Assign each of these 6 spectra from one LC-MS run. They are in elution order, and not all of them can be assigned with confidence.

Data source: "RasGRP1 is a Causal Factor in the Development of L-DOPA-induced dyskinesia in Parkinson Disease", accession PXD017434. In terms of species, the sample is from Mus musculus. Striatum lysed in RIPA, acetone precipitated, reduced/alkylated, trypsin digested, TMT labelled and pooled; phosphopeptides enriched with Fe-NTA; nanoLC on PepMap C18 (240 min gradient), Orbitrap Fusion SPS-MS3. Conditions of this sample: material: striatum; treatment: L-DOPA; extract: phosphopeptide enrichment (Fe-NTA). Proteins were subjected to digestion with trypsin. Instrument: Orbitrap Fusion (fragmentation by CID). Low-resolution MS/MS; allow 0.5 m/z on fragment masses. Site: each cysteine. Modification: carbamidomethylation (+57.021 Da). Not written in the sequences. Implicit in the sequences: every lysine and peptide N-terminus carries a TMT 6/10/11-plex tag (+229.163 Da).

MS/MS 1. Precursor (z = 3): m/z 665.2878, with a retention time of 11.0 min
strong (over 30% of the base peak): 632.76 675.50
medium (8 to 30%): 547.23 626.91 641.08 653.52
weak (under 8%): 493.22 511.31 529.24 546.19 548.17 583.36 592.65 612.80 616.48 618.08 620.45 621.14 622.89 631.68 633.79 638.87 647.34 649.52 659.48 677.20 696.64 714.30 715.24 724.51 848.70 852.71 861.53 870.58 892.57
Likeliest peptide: TQSSSCERDS[+79.9663]PSTSR (prob. 75%); TQSSSCERDSPSTS[+79.9663]R (prob. 10%); TQSSSCERDSPS[+79.9663]TSR (prob. 5%)
Same sequence; the site is what is uncertain.
Organism: Mus musculus
Peak identities, assuming the first:
547.23: y5
714.30: y6
641.08: b9(2+)
675.50: b10-98(2+)
632.76: precursor-98(3+)
659.48: precursor-18(3+)
548.17: y5 isotope
715.24: y6 isotope

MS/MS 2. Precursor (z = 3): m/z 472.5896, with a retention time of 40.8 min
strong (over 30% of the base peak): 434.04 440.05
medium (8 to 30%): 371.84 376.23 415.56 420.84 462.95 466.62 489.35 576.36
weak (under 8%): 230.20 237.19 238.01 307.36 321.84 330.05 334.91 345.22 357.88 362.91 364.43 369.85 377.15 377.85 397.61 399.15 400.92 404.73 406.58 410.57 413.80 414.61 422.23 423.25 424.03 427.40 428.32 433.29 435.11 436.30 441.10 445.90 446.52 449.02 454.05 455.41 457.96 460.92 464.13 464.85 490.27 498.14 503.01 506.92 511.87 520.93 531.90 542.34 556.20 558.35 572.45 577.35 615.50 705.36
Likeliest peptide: SAS[+79.9663]PTSSIK (prob. 45%); SASPT[+79.9663]SSIK (prob. 30%); S[+79.9663]ASPTSSIK (prob. 10%); SASPTS[+79.9663]SIK (prob. 5%)
Same sequence; the site is what is uncertain.
Organism: Mus musculus
Peak identities, assuming the first:
376.23: y1
489.35: y2
576.36: y3
420.84: b6(2+)
558.35: y3-18
371.84: b6-98(2+)
415.56: b7-98(2+)
440.05: precursor-98(3+)
466.62: precursor-18(3+)
490.27: y2 isotope
577.35: y3 isotope

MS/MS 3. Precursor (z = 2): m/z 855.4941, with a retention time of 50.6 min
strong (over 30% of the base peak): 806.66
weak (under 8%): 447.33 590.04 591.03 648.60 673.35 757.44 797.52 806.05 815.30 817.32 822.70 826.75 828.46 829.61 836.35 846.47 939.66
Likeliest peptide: SPVKS[+79.9663]PEAK (prob. 75%); S[+79.9663]PVKSPEAK (prob. 10%)
Same sequence; the site is what is uncertain.
Organism: Mus musculus
Peak identities, assuming the first:
673.35: y4
939.66: b5-98
806.66: precursor-98(2+)
846.47: precursor-18(2+)

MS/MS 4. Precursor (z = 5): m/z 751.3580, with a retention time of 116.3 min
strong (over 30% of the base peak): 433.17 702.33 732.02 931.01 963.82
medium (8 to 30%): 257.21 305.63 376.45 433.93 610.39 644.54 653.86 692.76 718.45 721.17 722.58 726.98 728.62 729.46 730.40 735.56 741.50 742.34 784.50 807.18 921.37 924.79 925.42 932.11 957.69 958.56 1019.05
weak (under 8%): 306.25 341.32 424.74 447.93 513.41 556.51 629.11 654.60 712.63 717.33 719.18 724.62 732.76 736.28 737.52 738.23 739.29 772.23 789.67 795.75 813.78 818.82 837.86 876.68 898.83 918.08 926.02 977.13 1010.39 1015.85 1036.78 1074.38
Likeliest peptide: TPSELHNDNFSLSTIAEGS[+79.9663]HPNDDPSAPHK (prob. 40%); TPSELHNDNFSLS[+79.9663]TIAEGSHPNDDPSAPHK (prob. 20%); TPSELHNDNFSLST[+79.9663]IAEGSHPNDDPSAPHK (prob. 15%); TPSELHNDNFS[+79.9663]LSTIAEGSHPNDDPSAPHK (prob. 5%)
Same sequence; the site is what is uncertain.
Peak identities, assuming the first:
376.45: y1
513.41: y2
610.39: y3
341.32: y4(2+)
722.58: y11(2+)
644.54: b4
447.93: b6(2+)
963.82: b24(3+)
876.68: b6-18
931.01: b24-98(3+)
925.42: b23(3+) or y15-18(2+)
732.02: precursor-98(5+)

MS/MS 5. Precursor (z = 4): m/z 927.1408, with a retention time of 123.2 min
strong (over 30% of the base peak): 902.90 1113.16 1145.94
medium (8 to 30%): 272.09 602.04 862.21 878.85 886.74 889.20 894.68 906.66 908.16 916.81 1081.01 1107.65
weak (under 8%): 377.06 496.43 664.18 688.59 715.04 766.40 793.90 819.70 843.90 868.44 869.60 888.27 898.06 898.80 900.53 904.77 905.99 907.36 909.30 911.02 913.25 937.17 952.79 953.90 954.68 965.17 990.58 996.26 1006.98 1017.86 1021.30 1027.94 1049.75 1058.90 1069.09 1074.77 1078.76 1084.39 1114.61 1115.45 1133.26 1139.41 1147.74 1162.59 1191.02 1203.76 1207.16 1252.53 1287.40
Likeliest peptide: VQIPVSHPDPEPVS[+79.9663]DNEDDS[+79.9663]YDEEVHDPR (prob. 60%); VQIPVSHPDPEPVS[+79.9663]DNEDDSY[+79.9663]DEEVHDPR (prob. 25%)
Same sequence; the site is what is uncertain.
Organism: Mus musculus
Peak identities, assuming the first:
272.09: y2
1139.41: y18(2+)
1252.53: y20(2+)
766.40: b5
990.58: b7
602.04: b9(2+)
1133.26: b18(2+)
1145.94: b27(3+)
1113.16: b27-98(3+)
902.90: precursor-98(4+)

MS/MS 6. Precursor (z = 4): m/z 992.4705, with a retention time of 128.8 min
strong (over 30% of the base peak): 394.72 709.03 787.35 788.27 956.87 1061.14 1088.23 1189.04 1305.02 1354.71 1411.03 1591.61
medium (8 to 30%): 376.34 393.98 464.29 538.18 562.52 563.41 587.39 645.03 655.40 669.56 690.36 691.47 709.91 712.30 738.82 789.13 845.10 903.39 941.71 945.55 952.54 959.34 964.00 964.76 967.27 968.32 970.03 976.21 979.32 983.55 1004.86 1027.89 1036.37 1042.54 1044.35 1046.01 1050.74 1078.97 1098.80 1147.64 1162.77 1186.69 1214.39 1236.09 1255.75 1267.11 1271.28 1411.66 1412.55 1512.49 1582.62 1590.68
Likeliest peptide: REESPMDVDQPS[+79.9663]PSAQDTQSIVISDGTPQGEK (prob. 55%); REESPMDVDQPSPS[+79.9663]AQDTQSIVISDGTPQGEK (prob. 20%); REESPMDVDQPSPSAQDTQS[+79.9663]IVISDGTPQGEK (prob. 5%)
Same sequence; the site is what is uncertain.
Organism: Mus musculus
Peak identities, assuming the first:
376.34: y1
562.52: y3
690.36: y4
787.35: y5
394.72: y5(2+)
945.55: y7
1147.64: y9
952.54: y16(2+)
959.34: b6
587.39: b8(2+)
645.03: b9(2+)
709.03: b10(2+)
1411.03: b23(2+)
1042.54: y8-18
983.55: b16-98(2+)
1255.75: b21-98(2+)
1305.02: b21(2+) or b22-98(2+)
1590.68: b27(2+) or b28-98(2+)